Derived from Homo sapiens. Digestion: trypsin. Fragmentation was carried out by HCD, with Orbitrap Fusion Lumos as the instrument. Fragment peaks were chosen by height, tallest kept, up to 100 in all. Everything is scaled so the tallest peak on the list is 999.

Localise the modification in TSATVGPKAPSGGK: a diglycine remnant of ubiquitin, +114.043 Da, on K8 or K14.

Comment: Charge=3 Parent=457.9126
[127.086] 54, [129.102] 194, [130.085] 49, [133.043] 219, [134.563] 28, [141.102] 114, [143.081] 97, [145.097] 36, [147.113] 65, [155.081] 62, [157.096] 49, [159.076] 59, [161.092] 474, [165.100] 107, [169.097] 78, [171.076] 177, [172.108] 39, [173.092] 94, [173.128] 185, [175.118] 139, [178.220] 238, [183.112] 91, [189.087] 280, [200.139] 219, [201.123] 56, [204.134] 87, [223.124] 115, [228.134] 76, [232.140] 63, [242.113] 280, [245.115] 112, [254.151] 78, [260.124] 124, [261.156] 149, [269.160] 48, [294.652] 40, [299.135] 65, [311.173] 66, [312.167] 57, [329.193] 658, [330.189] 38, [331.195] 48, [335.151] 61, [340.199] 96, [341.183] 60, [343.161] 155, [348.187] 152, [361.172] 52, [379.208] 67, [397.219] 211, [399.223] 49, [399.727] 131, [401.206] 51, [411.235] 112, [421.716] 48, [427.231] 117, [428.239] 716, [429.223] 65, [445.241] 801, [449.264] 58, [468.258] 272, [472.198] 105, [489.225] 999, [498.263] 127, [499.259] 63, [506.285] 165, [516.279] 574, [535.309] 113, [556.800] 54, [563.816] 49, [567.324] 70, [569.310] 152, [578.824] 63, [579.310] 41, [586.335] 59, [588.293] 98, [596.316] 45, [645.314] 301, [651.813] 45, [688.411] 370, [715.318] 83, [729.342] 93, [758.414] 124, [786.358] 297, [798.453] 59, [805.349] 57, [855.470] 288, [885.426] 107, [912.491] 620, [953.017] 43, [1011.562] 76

When tested against y_4 at 348.187, y_5 at 445.241 and y_6 at 516.279, the placement at K8 holds and the placement at K14 does not. The site of modification is K8; the peptide is TSATVGPK(gg)APSGGK.

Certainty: almost certain
Ion assignments: 127.086 int GP-CO; 129.102 y_1-H2O; 130.085 y_1-NH3; 141.102 int AP-CO; 145.097 int AT-CO; 147.113 y_1; 155.081 int GP; 157.096 int VG; 159.076 int SA; 161.092 a_2; 169.097 int AP; 171.076 b_2-H2O; 173.092 int AT; 173.128 int TV-CO; 183.112 int TV-H2O; 189.087 b_2; 201.123 int TV; 204.134 y_2; 223.124 y_5²⁺; 242.113 b_3-H2O; 254.151 int VGP; 260.124 b_3; 261.156 y_3; 299.135 int PSGG; 340.199 int PK(gg); 343.161 b_4-H2O; 348.187 y_4; 361.172 b_4; 397.219 int GPK(gg); 411.235 int PK(gg)A; 427.231 y_5-H2O; 428.239 y_8²⁺; 445.241 y_5; 468.258 int GPK(gg)A; 498.263 y_6-H2O; 506.285 y_10²⁺; 516.279 y_6; 556.800 y_11²⁺; 758.414 y_7; 855.470 y_8; 912.491 y_9; 1011.562 y_10